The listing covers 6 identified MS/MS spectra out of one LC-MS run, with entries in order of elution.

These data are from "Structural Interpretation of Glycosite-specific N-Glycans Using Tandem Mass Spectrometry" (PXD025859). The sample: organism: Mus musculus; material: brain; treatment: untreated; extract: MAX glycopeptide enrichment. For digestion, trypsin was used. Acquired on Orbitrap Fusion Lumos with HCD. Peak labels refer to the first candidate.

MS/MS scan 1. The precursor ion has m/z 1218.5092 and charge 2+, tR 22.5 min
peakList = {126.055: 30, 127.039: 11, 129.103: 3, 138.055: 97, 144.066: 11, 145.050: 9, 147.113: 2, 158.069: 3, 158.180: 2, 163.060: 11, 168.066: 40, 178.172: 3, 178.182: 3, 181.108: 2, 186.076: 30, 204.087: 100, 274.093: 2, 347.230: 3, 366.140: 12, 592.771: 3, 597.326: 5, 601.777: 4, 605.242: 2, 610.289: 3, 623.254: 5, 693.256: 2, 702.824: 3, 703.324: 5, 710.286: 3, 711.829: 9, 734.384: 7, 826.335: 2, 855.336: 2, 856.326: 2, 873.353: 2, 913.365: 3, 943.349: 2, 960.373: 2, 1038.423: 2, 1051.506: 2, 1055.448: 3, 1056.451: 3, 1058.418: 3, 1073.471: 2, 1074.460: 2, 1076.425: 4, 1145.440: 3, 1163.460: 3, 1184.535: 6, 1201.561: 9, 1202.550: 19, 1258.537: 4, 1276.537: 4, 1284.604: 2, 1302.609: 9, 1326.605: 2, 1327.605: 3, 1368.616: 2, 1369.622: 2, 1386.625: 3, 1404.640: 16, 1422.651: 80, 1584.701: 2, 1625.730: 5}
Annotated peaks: 147.113 is y1, 347.230 is y3, 597.326 is y5, 734.384 is y6, 623.254 is b5, 710.286 is b6, 873.353 is b7, 960.373 is b8, 1073.471 is b9, 129.103 is y1-H2O, 605.242 is b5-H2O, 693.256 is b6-NH3, 855.336 is b7-H2O, 856.326 is b7-NH3, 943.349 is b8-NH3, 1055.448 is b9-H2O, 138.055 is ox HexNAc fragment, 144.066 is ox HexNAc fragment, 168.066 is ox HexNAc-2H2O, 186.076 is ox HexNAc-H2O, 204.087 is ox HexNAc, 366.140 is ox HexHexNAc, 610.289 is Y0 2+, 711.829 is Y1 2+, 1422.651 is Y1, 1625.730 is Y2, 1056.451 is b9-H2O iso1
Call: ENQNHSYSLK with an N-glycan of about 1216 Da, composition not settled
Match confidence: probable
Not ruled out: none found

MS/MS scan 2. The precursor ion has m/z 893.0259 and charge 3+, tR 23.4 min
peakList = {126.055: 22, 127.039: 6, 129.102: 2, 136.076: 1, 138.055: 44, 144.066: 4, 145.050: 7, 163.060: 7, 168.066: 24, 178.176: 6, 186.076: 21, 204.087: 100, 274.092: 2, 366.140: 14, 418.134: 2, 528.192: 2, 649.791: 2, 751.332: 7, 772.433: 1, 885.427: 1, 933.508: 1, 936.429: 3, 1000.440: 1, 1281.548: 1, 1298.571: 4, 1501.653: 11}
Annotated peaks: 885.427 is y7, 1000.440 is y8, 129.102 is y1-H2O, 138.055 is ox HexNAc fragment, 144.066 is ox HexNAc fragment, 168.066 is ox HexNAc-2H2O, 186.076 is ox HexNAc-H2O, 204.087 is ox HexNAc, 366.140 is ox HexHexNAc, 528.192 is ox Hex2HexNAc, 649.791 is Y0 2+, 751.332 is Y1 2+, 1298.571 is Y0, 1501.653 is Y1
Call: SPN[Glycan:HexNAc2Hex6]DSEAWHQK
Match confidence: probable
Not ruled out: none found

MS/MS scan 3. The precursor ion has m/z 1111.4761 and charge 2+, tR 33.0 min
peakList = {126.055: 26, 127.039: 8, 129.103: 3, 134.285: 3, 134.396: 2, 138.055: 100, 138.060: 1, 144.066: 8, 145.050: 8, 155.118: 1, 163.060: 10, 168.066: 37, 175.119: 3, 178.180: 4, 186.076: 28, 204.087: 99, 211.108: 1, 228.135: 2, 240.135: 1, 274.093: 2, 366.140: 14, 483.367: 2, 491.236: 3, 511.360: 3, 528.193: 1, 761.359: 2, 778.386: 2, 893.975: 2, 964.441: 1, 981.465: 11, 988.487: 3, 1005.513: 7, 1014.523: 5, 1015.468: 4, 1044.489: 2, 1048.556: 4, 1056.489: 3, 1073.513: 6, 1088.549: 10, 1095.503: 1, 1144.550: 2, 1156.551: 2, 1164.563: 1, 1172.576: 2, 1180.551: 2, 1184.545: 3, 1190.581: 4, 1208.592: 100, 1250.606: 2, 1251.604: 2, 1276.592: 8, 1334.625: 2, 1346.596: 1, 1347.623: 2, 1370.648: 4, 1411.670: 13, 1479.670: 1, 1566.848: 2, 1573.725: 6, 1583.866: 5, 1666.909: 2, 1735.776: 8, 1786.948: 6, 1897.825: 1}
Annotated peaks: 175.119 is y1, 778.386 is y7, 228.135 is b2, 761.359 is y7-NH3, 211.108 is b2-NH3, 138.055 is ox HexNAc fragment, 144.066 is ox HexNAc fragment, 168.066 is ox HexNAc-2H2O, 186.076 is ox HexNAc-H2O, 204.087 is ox HexNAc, 366.140 is ox HexHexNAc, 528.193 is ox Hex2HexNAc, 1005.513 is Y0, 1208.592 is Y1, 1411.670 is Y2, 1573.725 is Y3, 1735.776 is Y4, 1897.825 is Y5
Call: LNPGN[Glycan:HexNAc2Hex5]YTAR
Match confidence: probable
Not ruled out: none found

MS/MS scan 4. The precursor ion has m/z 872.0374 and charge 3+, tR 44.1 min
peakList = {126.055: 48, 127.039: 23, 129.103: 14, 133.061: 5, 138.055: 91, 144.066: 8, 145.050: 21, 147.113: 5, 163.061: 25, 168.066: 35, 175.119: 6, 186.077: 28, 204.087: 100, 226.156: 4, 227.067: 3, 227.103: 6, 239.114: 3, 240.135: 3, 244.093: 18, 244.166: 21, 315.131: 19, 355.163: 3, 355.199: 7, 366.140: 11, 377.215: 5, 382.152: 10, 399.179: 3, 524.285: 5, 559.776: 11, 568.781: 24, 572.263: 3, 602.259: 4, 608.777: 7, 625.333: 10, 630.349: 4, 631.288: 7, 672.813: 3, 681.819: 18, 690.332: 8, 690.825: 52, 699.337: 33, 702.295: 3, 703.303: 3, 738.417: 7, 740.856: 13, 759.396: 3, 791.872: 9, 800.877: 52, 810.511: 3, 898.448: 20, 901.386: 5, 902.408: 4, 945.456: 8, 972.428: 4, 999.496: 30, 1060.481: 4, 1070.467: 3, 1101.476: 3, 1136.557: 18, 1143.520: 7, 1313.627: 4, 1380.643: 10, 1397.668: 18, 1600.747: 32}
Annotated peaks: 175.119 is y1, 377.215 is y3, 524.285 is y4, 625.333 is y5, 738.417 is y6, 898.448 is y7, 999.496 is y8, 1136.557 is y9, 568.781 is y9 2+, 399.179 is b3, 559.776 is y9-H2O 2+, 382.152 is b3-NH3, 138.055 is ox HexNAc fragment, 144.066 is ox HexNAc fragment, 168.066 is ox HexNAc-2H2O, 186.077 is ox HexNAc-H2O, 204.087 is ox HexNAc, 366.140 is ox HexHexNAc, 699.337 is Y0 2+, 800.877 is Y1 2+, 1397.668 is Y0, 1600.747 is Y1, 239.114 is int HT
Call: FN[Glycan:HexNAc2Hex5]HTC[Carbamidomethyl]LTFTTR
Match confidence: probable
Not ruled out: none found

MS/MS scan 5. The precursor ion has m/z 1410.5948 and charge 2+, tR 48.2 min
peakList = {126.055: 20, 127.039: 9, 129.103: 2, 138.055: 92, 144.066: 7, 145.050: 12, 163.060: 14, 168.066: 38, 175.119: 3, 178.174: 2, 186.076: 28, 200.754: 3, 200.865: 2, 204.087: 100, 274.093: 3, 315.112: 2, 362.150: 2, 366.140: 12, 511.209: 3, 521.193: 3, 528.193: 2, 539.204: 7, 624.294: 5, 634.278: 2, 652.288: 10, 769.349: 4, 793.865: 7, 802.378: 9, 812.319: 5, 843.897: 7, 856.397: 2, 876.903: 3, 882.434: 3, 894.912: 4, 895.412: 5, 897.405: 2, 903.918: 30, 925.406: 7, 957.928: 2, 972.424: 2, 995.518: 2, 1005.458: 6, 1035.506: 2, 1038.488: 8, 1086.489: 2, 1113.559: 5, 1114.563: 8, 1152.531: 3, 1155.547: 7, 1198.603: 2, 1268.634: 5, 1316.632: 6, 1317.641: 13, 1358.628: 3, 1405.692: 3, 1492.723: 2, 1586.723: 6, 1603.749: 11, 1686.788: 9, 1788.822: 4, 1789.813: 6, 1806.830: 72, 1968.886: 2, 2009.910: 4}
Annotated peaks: 175.119 is y1, 315.112 is b3, 539.204 is b5, 652.288 is b6, 812.319 is b7, 925.406 is b8, 1038.488 is b9, 1152.531 is b10, 521.193 is b5-H2O, 634.278 is b6-H2O, 511.209 is a5, 624.294 is a6, 897.405 is a8, 138.055 is ox HexNAc fragment, 144.066 is ox HexNAc fragment, 168.066 is ox HexNAc-2H2O, 186.076 is ox HexNAc-H2O, 204.087 is ox HexNAc, 366.140 is ox HexHexNAc, 528.193 is ox Hex2HexNAc, 802.378 is Y0 2+, 903.918 is Y1 2+, 1005.458 is Y2 2+, 1086.489 is Y3 2+, 1603.749 is Y0, 1806.830 is Y1, 2009.910 is Y2
Call: GPC[Carbamidomethyl]SHLC[Carbamidomethyl]LINYN[Glycan:HexNAc2Hex5]R
Match confidence: probable
Not ruled out: none found

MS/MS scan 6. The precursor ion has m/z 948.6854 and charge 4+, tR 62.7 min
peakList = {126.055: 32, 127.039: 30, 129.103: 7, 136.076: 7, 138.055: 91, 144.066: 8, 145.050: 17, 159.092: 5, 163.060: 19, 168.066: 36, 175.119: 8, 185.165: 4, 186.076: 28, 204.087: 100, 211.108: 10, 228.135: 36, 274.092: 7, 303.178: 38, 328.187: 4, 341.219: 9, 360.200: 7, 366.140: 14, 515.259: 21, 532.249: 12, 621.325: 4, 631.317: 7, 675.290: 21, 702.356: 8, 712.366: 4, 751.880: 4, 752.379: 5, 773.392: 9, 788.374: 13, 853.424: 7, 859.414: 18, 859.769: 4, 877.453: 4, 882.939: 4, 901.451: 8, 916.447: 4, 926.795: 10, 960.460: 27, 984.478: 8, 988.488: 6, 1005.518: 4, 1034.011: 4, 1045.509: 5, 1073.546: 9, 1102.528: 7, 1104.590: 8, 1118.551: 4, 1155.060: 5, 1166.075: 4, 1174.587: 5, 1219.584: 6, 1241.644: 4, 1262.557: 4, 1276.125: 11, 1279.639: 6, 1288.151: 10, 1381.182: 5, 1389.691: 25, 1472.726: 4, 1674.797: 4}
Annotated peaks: 175.119 is y1, 303.178 is y3, 515.259 is y5, 675.290 is y6, 788.374 is y7, 859.414 is y8, 960.460 is y9, 1073.546 is y10, 882.939 is y16 2+, 1174.587 is y21 2+, 228.135 is b2, 341.219 is b3, 712.366 is b6, 1005.518 is b9, 1104.590 is b10, 1241.644 is b11, 621.325 is b11 2+, 751.880 is b13 2+, 1166.075 is y21-NH3 2+, 211.108 is b2-NH3, 988.488 is b9-NH3, 138.055 is ox HexNAc fragment, 144.066 is ox HexNAc fragment, 168.066 is ox HexNAc-2H2O, 186.076 is ox HexNAc-H2O, 204.087 is ox HexNAc, 366.140 is ox HexHexNAc, 926.795 is Y1 3+, 1102.528 is Y4 3+, 1288.151 is Y0 2+, 1389.691 is Y1 2+, 752.379 is b13 2+ iso1
Call: VQLENQVHGVHFN[Glycan:HexNAc2Hex5]ITAIC[Carbamidomethyl]PDGAR
Match confidence: probable
Not ruled out: none found